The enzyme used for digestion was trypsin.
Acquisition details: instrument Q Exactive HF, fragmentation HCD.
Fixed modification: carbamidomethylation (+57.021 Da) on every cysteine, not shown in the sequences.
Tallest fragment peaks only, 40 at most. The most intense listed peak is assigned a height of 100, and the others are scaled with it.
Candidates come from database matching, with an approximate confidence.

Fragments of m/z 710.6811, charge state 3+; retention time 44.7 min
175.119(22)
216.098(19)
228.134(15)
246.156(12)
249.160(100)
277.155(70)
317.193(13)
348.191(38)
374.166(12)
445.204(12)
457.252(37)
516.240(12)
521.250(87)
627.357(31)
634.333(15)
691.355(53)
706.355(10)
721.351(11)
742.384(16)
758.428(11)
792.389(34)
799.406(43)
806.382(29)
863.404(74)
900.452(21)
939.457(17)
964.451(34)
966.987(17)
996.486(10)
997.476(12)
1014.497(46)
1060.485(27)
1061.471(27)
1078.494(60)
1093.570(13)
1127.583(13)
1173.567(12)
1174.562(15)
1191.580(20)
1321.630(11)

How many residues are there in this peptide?
Its length is 21 residues.

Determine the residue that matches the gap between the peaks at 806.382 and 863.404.
The separation is 57.022, consistent with glycine (G) at residue mass 57.021.

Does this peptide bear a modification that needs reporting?
Yes. To be listed: oxidation on M18.

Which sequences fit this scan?
IYAASTNAFINTGDGLGM[Oxidation]AAR - 99%

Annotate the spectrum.
175.119 → y1+
216.098 → int(TN)
228.134 → int(IN)
246.156 → y2+
249.160 → a2+
277.155 → b2+
317.193 → y3+
348.191 → b3+
374.166 → int(ASTN)
457.252 → y5-CH4SO+
521.250 → y5+
627.357 → y7-CH4SO+
634.333 → y6+
691.355 → y7+
721.351 → b7+
742.384 → y8-CH4SO+
792.389 → b8+
799.406 → y9-CH4SO+
806.382 → y8+
863.404 → y9+
900.452 → y10-CH4SO+
939.457 → b9+
964.451 → y10+
1014.497 → y11-CH4SO+
1060.485 → y11-H2O+
1061.471 → y11-NH3+
1078.494 → y11+
1127.583 → y12-CH4SO+
1173.567 → y12-H2O+
1174.562 → y12-NH3+
1191.580 → y12+
1321.630 → y13-NH3+

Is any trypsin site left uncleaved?
It has none.

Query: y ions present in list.
y1, y2, y3, y5, y6, y7, y8, y9, y10, y11 and y12.

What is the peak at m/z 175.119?
The annotation at m/z 175.119 is y1+, which stands for the last residue (R), charge 1+.

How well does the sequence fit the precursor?
That is an error of +0.1 ppm, since the calculated m/z is 710.6810.